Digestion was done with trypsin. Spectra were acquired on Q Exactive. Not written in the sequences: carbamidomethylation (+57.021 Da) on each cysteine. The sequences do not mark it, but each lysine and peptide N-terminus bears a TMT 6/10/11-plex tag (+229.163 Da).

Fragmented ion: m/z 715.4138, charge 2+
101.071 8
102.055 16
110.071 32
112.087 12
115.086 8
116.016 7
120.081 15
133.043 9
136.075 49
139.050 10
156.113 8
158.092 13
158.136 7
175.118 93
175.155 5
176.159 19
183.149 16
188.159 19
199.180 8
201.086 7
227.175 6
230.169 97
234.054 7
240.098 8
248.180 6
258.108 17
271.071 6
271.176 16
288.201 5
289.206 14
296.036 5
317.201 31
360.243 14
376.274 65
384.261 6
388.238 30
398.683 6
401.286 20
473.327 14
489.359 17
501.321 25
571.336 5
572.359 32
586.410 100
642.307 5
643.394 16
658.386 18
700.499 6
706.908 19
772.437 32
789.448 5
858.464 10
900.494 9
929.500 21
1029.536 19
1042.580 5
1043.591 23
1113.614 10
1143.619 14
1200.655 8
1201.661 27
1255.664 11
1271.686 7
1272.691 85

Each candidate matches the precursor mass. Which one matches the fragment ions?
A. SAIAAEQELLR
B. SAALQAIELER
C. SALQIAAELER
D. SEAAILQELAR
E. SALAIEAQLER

Candidate A. The b and y ions that match come to 16 for A, 7 for B, 7 for C, 3 for D and 9 for E.

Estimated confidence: confident, 99%
Annotation: 101.071 Q immonium | 102.055 E immonium | 112.087 R-NH3 immonium | 158.092 y1-NH3 | 175.118 y1 | 230.169 cleaved tag | 271.176 y2-NH3 | 288.201 y2 | 289.206 a1 | 317.201 b1 | 360.243 a2 | 384.261 y3-NH3 | 388.238 b2 | 401.286 y3 | 473.327 a3 | 501.321 b3 | 572.359 b4 | 643.394 b5 | 658.386 y5 | 772.437 b6 | 858.464 y7 | 900.494 b7 | 929.500 y8 | 1029.536 b8 | 1042.580 y9 | 1113.614 y10